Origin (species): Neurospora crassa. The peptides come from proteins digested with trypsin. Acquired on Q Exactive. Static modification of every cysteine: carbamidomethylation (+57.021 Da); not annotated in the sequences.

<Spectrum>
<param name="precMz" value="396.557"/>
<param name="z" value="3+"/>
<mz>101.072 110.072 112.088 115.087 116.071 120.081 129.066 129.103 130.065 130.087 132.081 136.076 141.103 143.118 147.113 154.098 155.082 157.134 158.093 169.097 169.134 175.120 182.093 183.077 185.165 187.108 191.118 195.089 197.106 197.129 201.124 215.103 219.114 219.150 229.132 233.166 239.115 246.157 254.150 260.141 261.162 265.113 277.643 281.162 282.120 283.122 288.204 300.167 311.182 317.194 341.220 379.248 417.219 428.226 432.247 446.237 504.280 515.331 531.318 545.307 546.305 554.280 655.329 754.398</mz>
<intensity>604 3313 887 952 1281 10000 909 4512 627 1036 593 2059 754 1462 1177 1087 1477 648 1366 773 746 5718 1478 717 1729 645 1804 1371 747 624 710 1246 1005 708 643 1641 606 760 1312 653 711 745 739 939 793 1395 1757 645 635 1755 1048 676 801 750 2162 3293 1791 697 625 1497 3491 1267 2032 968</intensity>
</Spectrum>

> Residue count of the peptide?
It contains 11 residues.

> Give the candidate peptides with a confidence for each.
1. KNVFGPVEAAR (0.99)

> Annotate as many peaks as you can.
112.088 imm R-NH3; 120.081 imm F; 158.093 y1-NH3; 175.120 y1; 229.132 y2-NH3; 246.157 y2; 254.150 int. GPV; 300.167 y3-NH3; 317.194 y3; 428.226 y4-H2O; 446.237 y4; 545.307 y5; 546.305 b5

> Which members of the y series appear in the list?
y1, y2, y3, y4 and y5.

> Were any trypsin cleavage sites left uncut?
1, after K1.

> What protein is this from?
DUF2423 domain-containing protein (NCU06214, Q7SBA9), residues 19 to 29.

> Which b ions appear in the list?
b5.